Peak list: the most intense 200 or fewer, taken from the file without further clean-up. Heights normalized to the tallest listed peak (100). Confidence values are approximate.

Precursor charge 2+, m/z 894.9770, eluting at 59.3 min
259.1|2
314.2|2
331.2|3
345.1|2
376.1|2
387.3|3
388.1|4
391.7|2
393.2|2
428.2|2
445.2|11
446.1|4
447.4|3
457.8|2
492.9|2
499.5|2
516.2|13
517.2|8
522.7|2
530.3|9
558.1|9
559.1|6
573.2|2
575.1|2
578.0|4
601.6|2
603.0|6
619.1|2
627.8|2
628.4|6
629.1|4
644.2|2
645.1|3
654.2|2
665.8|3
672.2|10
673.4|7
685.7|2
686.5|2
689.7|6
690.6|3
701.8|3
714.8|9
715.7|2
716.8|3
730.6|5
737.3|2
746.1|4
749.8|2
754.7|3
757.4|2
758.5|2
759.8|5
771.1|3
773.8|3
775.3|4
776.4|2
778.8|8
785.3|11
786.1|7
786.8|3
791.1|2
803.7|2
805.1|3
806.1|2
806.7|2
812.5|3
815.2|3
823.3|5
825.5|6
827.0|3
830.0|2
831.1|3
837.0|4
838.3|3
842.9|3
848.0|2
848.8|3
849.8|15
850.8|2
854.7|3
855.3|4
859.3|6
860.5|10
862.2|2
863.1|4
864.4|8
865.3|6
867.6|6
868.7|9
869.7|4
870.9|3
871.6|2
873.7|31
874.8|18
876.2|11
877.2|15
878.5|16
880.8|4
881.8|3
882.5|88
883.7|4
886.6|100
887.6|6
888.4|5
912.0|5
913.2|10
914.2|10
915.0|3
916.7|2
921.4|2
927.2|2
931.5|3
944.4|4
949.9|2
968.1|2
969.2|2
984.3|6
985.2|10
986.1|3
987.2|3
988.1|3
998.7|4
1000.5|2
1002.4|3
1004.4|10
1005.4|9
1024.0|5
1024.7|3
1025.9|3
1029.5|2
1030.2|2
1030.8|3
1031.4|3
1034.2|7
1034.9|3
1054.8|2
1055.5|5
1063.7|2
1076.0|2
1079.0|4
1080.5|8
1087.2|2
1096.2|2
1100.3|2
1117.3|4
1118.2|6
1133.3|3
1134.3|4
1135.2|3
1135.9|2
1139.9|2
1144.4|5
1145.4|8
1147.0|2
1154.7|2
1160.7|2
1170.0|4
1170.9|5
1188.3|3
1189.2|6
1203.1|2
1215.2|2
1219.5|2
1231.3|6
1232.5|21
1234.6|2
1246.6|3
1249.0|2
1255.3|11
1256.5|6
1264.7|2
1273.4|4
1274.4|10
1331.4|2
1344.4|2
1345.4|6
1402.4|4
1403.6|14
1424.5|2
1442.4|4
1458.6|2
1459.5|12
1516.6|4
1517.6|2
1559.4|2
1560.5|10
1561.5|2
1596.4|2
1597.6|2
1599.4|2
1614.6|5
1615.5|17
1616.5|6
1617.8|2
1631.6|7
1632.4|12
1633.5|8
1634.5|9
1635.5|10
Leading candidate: [TMT6plex]-TNINLQAC[Carbamidomethyl]EELVR, 0.99
PTMs: a TMT 6/10/11-plex tag on the N-terminus and carbamidomethylation on C8; Elemental formula: C72[13C]4H130N21[15N]O25S; Mass error: -0.5 ppm; Intensity explained: 14%; Cleavages seen: 11 of 12; Source protein: WD repeat and FYVE domain-containing protein 3 (Wdfy3, Q6VNB8); Residues: 1652-1664; Organism: Mus musculus; Neutral mass: 1787.939 Da
Labelled peaks: 331.2 b1 | 387.3 y3 | 445.2 b2 | 446.1 b2 13C | 516.2 y4 | 530.3 a3 | 558.1 b3 | 645.1 y5 | 672.2 b4 | 785.3 b5 | 786.1 b5 13C | 859.3 y7-17 | 876.2 y7 | 913.2 b6 | 984.3 b7 | 1004.4 y8 | 1144.4 b8 | 1255.3 b9-18 | 1402.4 b10 | 1458.6 y12 | 1614.6 b12

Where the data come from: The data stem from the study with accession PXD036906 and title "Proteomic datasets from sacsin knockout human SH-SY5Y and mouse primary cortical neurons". Species sampled: Mus musculus. Proteins were digested with trypsin. Peptides were fragmented with CID. Fragments were measured at unit resolution, so match them within 0.5 m/z.